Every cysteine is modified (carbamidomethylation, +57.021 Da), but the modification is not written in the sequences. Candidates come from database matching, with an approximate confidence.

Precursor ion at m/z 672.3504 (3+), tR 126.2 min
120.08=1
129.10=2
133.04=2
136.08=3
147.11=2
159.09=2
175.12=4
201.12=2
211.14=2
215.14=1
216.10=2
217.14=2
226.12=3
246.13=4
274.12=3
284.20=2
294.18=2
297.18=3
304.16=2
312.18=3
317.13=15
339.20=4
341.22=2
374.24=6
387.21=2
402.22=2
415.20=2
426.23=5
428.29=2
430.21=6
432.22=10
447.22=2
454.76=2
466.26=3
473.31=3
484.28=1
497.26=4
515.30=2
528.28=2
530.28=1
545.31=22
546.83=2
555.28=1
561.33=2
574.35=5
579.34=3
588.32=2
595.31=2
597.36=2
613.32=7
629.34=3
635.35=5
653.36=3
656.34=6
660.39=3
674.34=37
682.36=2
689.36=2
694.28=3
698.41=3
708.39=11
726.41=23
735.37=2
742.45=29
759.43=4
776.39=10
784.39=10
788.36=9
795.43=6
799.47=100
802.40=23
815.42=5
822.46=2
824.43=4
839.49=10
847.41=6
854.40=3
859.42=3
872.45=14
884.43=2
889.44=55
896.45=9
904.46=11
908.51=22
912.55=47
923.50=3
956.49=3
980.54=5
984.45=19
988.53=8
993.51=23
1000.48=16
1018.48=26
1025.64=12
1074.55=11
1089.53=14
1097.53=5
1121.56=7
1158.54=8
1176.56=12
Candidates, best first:
  IPLTATELSAESQEIQER, 0.99
Mods: none
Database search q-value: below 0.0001
Precursor neutral mass: 2014.029 Da
Stretches of unproven order: I1-P2, L3-T6
Marked peaks: 175.12 is y1 | 304.16 is y2 | 432.22 is y3 | 545.31 is y4 | 674.34 is y5 | 802.40 is y6 | 889.44 is y7 | 1018.48 is y8 | 1089.53 is y9 | 1176.56 is y10 | 211.14 is b2 | 597.36 is b6 | 726.41 is b7 | 839.49 is b8 | 415.20 is y3-NH3 | 528.28 is y4-NH3 | 656.34 is y5-H2O | 784.39 is y6-H2O | 1000.48 is y8-H2O | 1158.54 is y10-H2O | 579.34 is b6-H2O | 708.39 is b7-H2O | 908.51 is b9-H2O | 698.41 is a7 | 484.28 is int. PLTAT | 613.32 is int. PLTATE

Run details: Organisms in this study: Homo sapiens and Toxoplasma gondii RH. Sample conditions: strain: RH AP2XII-1 mAID / AP2XI-2 mAID; material: infected human foreskin fibroblast cells; genotype: AP2XII-1 and AP2XI-2 conditional double knockdown (auxin-inducible degron); treatment: indole-3-acetic acid (AP2 depletion); time: 48 h; medium: DMEM with 10% fetal bovine serum. Digestion was done with trypsin. Instrument for these spectra: Q Exactive HF.